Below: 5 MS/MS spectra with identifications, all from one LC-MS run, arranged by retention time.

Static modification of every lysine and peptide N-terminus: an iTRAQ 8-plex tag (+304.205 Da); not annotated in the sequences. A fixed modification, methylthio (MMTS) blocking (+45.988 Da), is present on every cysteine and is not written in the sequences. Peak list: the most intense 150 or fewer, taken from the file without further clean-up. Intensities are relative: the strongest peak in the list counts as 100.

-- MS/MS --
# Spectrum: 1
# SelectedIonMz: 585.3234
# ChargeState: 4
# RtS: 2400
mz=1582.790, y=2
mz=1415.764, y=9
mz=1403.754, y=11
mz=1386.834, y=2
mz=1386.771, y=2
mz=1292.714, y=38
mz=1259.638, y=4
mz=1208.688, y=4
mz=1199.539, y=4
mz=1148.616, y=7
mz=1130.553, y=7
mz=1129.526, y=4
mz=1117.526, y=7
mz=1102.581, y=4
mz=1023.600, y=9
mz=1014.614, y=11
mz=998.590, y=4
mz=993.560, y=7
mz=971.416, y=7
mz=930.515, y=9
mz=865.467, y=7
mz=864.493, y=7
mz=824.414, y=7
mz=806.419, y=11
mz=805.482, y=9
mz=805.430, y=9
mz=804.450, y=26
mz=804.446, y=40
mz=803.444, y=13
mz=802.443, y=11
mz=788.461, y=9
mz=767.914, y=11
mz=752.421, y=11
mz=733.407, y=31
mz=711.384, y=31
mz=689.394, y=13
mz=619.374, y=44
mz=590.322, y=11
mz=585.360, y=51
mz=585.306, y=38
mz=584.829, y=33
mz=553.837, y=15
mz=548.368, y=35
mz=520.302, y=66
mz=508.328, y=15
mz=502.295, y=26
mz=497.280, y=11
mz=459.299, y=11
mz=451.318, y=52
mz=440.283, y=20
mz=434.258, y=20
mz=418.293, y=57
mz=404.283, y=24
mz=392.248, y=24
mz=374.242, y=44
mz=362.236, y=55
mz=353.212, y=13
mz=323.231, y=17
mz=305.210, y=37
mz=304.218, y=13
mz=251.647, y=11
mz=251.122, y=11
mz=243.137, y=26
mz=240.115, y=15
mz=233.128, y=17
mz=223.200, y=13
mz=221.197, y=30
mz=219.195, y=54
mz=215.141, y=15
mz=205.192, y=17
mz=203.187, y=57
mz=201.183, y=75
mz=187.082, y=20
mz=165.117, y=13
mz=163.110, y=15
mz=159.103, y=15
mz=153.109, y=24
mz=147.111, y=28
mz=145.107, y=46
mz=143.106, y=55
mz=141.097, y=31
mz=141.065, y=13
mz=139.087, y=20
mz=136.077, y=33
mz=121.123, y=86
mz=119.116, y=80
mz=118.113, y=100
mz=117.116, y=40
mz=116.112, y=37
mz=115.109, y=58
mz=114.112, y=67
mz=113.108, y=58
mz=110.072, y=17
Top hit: SQVNALEGELEEQRK
Confidence: confident, 99%
Next best: none found
Annotated peaks: 113.108: tag reporter, 114.112: tag reporter, 115.109: tag reporter, 116.112: tag reporter, 117.116: tag reporter, 118.113: tag reporter, 119.116: tag reporter, 121.123: tag reporter, 304.218: y_2^2, 392.248: b_1, 451.318: y_1, 497.280: y_5^2, 502.295: b_2-18, 520.302: b_2, 553.837: y_6^2, 619.374: b_3, 711.384: y_9^2, 733.407: b_4, 767.914: y_10^2, 803.444: y_11^2, 804.450: b_5, 993.560: y_5, 1292.714: y_8, 1403.754: y_9-18

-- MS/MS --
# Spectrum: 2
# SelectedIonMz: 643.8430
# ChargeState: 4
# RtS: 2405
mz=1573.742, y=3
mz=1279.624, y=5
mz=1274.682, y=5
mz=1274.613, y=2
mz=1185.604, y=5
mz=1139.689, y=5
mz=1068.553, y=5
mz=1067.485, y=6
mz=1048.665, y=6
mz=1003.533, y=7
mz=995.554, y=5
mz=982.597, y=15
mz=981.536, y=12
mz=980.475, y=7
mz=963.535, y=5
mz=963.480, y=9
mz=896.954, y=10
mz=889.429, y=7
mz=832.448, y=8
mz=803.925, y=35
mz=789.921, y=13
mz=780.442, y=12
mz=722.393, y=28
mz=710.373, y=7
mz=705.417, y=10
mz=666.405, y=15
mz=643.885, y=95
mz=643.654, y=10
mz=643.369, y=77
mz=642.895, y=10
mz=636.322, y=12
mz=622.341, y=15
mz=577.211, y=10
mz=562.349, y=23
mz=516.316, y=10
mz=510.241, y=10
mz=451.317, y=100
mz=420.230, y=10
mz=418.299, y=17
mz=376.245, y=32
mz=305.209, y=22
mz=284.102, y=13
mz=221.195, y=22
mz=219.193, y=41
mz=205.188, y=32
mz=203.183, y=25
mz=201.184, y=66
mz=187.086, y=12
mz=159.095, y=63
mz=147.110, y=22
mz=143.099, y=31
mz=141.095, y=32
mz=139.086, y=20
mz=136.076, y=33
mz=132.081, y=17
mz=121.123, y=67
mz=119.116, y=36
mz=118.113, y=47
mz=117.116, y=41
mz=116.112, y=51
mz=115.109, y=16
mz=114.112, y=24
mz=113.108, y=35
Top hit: AVTELGRPDAEYWNSQK
Confidence: confident, 99%
Next best: none found
Annotated peaks: 113.108: tag reporter, 114.112: tag reporter, 115.109: tag reporter, 116.112: tag reporter, 117.116: tag reporter, 118.113: tag reporter, 119.116: tag reporter, 121.123: tag reporter, 136.076: immonium Y, 305.209: tag ion, 376.245: b_1, 451.317: y_1, 516.316: b_7^2, 562.349: y_2-17, 622.341: b_9^2, 666.405: y_3, 705.417: b_4, 722.393: b_11^2, 780.442: y_4, 803.925: b_12^2, 896.954: b_13^2

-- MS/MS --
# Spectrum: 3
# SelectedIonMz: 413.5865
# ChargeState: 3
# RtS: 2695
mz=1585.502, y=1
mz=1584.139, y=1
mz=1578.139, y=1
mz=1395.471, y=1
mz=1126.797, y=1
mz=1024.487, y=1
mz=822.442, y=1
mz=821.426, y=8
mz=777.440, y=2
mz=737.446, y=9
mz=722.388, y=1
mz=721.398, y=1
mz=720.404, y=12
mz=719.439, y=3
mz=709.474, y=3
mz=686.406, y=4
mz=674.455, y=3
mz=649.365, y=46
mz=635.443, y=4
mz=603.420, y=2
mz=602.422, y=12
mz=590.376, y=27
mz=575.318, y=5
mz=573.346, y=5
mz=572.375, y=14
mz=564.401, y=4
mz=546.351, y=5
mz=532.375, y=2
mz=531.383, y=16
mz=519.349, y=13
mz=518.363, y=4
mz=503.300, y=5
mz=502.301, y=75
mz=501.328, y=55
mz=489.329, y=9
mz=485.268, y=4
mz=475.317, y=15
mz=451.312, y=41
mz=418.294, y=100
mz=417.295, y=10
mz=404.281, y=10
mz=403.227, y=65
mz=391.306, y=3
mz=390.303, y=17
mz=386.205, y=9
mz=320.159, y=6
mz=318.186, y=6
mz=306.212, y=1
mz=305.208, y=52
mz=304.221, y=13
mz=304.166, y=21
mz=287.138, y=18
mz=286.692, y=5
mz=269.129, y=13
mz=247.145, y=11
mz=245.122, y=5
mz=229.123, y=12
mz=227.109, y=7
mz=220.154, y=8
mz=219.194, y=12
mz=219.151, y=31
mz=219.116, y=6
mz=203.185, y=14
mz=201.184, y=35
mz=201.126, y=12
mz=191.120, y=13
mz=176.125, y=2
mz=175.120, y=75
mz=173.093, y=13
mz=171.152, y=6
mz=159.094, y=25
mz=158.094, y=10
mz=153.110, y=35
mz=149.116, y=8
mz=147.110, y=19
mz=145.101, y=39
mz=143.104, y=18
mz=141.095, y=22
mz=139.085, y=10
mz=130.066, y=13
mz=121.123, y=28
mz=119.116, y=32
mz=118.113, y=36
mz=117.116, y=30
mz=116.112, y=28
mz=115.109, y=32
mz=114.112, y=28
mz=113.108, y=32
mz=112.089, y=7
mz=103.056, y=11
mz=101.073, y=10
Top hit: ITAFVVER
Confidence: confident, 99%
Next best: none found
Annotated peaks: 113.108: tag reporter, 114.112: tag reporter, 115.109: tag reporter, 116.112: tag reporter, 117.116: tag reporter, 118.113: tag reporter, 119.116: tag reporter, 121.123: tag reporter, 158.094: y_1-17, 173.093: internal-TA, 175.120: y_1, 176.125: y_1 iso1, 247.145: internal-FV, 287.138: y_2-17, 304.166: y_2, 320.159: internal-TAF, 386.205: y_3-17, 390.303: a_1, 391.306: a_1 iso1, 403.227: y_3, 418.294: b_1, 485.268: y_4-17, 501.328: b_2-18, 502.301: y_4, 503.300: y_4 iso1, 519.349: b_2, 572.375: b_3-18, 590.376: b_3, 649.365: y_5, 719.439: b_4-18, 720.404: y_6, 737.446: b_4

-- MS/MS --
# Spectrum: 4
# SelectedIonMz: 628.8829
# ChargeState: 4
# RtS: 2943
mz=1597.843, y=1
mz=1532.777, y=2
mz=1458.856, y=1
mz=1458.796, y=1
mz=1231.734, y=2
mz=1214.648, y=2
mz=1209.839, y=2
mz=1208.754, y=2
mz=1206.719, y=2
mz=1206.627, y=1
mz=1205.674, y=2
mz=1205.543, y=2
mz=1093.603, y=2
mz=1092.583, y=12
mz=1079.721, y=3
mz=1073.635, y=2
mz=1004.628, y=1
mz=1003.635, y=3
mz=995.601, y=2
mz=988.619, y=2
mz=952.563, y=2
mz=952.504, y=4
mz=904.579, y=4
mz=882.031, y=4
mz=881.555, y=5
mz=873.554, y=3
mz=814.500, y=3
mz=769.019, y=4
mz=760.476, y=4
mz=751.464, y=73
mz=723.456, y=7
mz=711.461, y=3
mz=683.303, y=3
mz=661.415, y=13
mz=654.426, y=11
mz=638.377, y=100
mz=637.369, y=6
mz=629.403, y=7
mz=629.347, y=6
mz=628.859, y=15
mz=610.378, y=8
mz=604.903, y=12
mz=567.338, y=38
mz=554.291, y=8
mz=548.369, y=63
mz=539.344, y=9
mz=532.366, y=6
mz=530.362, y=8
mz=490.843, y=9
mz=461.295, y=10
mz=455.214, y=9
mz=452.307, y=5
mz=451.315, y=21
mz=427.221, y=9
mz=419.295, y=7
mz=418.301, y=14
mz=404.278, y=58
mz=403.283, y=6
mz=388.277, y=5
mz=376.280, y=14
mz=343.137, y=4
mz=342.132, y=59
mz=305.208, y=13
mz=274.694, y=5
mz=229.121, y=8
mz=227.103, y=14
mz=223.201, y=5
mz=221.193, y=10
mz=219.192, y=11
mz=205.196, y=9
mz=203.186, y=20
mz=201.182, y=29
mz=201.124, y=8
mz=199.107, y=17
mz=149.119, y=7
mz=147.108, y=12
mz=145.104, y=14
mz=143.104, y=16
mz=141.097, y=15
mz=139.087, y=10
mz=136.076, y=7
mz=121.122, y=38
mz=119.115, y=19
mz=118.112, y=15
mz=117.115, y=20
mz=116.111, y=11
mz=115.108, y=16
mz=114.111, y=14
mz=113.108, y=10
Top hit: VYALPEDLVEVKPK
Confidence: confident, 99%
Next best: none found
Annotated peaks: 113.108: tag reporter, 114.111: tag reporter, 115.108: tag reporter, 116.111: tag reporter, 117.115: tag reporter, 118.112: tag reporter, 119.115: tag reporter, 121.122: tag reporter, 136.076: immonium Y, 199.107: internal-PE-28, 227.103: internal-PE, 274.694: y_2^2, 376.280: a_1, 404.278: b_1, 451.315: y_1, 455.214: internal-LPED, 490.843: y_3^2, 530.362: y_2-18, 539.344: a_2, 548.369: y_2, 567.338: b_2, 604.903: y_5^2, 610.378: a_3, 638.377: b_3, 654.426: y_6^2, 661.415: internal-EVK, 751.464: b_4, 1079.721: y_4, 1092.583: b_7, 1205.674: b_8, 1208.754: y_5

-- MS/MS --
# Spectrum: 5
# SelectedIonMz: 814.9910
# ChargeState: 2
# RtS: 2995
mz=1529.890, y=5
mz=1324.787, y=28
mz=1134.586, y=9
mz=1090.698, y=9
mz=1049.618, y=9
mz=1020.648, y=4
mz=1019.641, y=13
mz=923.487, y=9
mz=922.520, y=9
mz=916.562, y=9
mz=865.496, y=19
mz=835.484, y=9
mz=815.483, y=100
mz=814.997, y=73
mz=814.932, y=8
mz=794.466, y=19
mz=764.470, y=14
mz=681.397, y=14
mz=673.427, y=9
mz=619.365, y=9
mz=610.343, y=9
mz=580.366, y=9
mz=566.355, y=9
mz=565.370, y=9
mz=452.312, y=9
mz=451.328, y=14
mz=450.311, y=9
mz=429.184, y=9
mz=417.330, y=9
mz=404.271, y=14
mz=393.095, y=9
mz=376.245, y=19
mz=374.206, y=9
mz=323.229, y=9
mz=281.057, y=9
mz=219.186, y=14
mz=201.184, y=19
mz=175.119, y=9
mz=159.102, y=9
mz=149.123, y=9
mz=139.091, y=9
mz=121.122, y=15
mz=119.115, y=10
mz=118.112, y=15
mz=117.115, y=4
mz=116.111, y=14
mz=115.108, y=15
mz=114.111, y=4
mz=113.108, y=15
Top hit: AYAALAALEK
Confidence: confident, 99%
Next best: none found
Annotated peaks: 113.108: tag reporter, 114.111: tag reporter, 115.108: tag reporter, 116.111: tag reporter, 117.115: tag reporter, 118.112: tag reporter, 119.115: tag reporter, 121.122: tag reporter, 376.245: b_1, 580.366: y_2, 610.343: b_3, 681.397: b_4, 764.470: y_4, 794.466: b_5, 865.496: b_6, 1019.641: y_7, 1020.648: y_7 iso1, 1049.618: b_8, 1090.698: y_8

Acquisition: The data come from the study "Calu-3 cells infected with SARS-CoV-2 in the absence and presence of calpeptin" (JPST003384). The biological source of the sample is Homo sapiens. Experimental condition: strain: Calu-3; material: cells. Enzyme: trypsin. Analysis was carried out on TripleTOF 5600.